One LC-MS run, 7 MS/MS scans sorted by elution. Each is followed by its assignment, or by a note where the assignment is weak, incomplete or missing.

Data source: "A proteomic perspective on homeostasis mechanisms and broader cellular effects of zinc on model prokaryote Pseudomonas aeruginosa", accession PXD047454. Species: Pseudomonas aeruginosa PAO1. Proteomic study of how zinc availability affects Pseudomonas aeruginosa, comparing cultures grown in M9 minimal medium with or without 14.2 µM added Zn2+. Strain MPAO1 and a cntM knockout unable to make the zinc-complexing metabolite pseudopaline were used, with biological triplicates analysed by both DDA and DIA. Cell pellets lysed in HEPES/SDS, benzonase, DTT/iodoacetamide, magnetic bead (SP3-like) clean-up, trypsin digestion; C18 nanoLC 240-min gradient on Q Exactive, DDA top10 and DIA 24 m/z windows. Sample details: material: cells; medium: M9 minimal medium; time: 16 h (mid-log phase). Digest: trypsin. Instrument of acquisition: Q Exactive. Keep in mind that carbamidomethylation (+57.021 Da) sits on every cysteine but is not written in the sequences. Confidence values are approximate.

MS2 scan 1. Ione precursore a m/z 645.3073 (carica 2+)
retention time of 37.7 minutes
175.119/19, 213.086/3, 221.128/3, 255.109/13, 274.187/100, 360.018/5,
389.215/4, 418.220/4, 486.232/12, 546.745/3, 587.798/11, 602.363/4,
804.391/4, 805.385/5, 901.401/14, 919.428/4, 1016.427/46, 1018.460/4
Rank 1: DRVDNSVDDVR (0.99)
Modifications: none
Chemical formula: C50H84N18O22
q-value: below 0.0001
From protein: DUF2333 family protein (PA4842, Q9HUW8)
Peak labels:
- y1, 175.12
- b2-NH3, 255.11
- y2, 274.19
- y3, 389.22
- b4, 486.23
- y10(2+), 587.80
- y7, 804.39
- b8, 901.40
- b9, 1016.43

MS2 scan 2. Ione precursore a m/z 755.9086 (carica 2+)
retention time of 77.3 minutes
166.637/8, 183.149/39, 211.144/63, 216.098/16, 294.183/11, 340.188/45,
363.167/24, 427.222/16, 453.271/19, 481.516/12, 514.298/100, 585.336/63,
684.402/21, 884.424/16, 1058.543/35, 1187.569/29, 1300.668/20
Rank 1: LPLESSEAVAPAQAK (0.90)
Modifications: none
Chemical formula: C66H111N17O23
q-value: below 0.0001
From protein: histidine kinase (PA4398, Q9HW08)
Peak labels:
- a2, 183.15
- b2, 211.14
- PLE internal, 340.19
- b4, 453.27
- y5, 514.30
- y6, 585.34
- y7, 684.40
- y11, 1058.54
- y13, 1300.67

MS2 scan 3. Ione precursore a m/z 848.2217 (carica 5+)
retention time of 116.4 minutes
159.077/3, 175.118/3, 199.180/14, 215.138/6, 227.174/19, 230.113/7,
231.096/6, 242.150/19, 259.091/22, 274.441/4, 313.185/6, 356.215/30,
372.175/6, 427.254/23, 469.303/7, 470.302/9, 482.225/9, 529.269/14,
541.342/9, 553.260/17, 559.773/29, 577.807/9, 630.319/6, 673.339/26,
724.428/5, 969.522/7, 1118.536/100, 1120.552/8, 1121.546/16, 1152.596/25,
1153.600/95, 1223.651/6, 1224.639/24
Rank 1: EEIQAISQKPVALQVASAPHGSSEDSTSASLPANYPYHTR (0.60)
Peak labels:
- y1, 175.12
- ASA internal, 230.11
- a2, 231.10
- b2, 259.09
- IQA internal, 313.19
- b3, 372.18
- b4-H2O, 482.23
- b5-H2O, 553.26
- y9(2+), 559.77
- y5, 673.34
- y9, 1118.54
- b11, 1223.65

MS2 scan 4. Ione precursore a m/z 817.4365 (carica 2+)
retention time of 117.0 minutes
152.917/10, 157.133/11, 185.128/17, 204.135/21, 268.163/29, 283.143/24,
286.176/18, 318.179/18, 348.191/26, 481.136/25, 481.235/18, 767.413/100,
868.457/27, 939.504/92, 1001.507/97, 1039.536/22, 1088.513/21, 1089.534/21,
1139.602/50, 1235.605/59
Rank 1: AIYFTVATPAQQAPR (0.90)
Modifications: none
Chemical formula: C75H116N20O21
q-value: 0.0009
From protein: Tetratricopeptide repeat protein (PA1069, Q9I4Q5)
Peak labels:
- a2, 157.13
- b2, 185.13
- b3, 348.19
- y7, 767.41
- y8, 868.46
- y9, 939.50
- y11, 1139.60

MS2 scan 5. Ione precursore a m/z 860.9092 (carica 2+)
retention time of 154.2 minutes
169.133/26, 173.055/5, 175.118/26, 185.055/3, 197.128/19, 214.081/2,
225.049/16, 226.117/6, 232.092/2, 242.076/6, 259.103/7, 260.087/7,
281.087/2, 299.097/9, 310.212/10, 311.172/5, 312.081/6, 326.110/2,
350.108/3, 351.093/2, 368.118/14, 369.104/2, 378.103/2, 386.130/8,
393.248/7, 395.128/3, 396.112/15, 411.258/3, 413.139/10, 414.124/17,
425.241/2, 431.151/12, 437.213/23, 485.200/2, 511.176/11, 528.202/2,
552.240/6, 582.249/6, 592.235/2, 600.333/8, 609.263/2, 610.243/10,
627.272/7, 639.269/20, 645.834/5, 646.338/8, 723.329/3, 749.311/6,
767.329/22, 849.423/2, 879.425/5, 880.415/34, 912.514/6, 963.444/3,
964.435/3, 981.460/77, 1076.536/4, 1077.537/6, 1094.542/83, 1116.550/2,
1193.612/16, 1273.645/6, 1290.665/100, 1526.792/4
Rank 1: DGSGNPVLTLQSDFDR (0.99)
Modifications: none
Chemical formula: C72H113N21O28
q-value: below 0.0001
From protein: Outer membrane protein assembly factor BamC (PA1011, Q9I4W2)
Peak labels:
- PV-CO internal, 169.13
- b2, 173.06
- y1, 175.12
- PV internal, 197.13
- a3, 232.09
- b3-H2O, 242.08
- SGN internal, 259.10
- b3, 260.09
- b4-H2O, 299.10
- PVL internal, 310.21
- NPV internal, 311.17
- PVLT internal, 411.26
- b5-H2O, 413.14
- b5-NH3, 414.12
- b5, 431.15
- y3, 437.21
- b6-NH3, 511.18
- b6, 528.20
- y4, 552.24
- b7-H2O, 609.26
- b7-NH3, 610.24
- b7, 627.27
- y5, 639.27
- y11(2+), 645.83
- b8-NH3, 723.33
- y6, 767.33
- y7, 880.42
- y8-H2O, 963.44
- y8-NH3, 964.44
- y8, 981.46
- y9-H2O, 1076.54
- y9-H2O isotope, 1077.54
- y9, 1094.54
- y10, 1193.61
- y11-NH3, 1273.65
- y11, 1290.67

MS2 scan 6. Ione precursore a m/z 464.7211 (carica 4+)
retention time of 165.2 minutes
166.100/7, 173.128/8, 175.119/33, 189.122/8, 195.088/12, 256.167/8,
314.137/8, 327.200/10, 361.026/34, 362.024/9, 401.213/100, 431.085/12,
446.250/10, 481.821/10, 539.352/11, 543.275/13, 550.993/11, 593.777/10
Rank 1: no reliable match

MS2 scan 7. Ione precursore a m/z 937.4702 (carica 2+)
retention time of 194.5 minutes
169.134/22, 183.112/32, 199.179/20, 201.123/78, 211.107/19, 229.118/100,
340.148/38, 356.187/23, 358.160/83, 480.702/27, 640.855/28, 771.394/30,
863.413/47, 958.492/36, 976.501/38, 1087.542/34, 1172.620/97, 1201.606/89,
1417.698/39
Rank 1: EVEVMNPVIMLDEIDK (0.90)
Modifications: none
Chemical formula: C81H136N18O28S2
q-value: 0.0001
From protein: Lon protease (lon, Q9I5F9)
Peak labels:
- a2, 201.12
- b2-H2O, 211.11
- b2, 229.12
- b3-H2O, 340.15
- b3, 358.16
- y7, 863.41
- y8-H2O, 958.49
- y8, 976.50
- y10, 1172.62
- y12, 1417.70